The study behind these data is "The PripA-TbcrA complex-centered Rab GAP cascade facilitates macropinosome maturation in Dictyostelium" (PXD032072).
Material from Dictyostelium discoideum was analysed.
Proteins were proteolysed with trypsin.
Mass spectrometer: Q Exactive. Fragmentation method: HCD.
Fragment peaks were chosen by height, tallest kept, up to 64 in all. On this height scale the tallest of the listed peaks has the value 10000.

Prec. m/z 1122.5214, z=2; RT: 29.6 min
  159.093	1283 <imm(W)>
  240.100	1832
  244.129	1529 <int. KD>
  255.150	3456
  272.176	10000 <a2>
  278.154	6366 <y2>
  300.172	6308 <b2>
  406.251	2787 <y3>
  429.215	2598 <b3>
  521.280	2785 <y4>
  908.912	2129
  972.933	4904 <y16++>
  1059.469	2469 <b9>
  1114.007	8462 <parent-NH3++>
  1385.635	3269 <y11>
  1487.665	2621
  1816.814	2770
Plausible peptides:
1) WLESNQTAEKDEYEDKMK: highly likely
PTMs: none | Monoisotopic mass: 2243.0052 Da | Backbone bonds with an ion: 7 of 17 | Organism: Dictyostelium discoideum | Measured neutral mass: 2243.028 Da | Order not shown by the fragments: W1-L2, S4-T7, A8-E9, K10-E14, M17-K18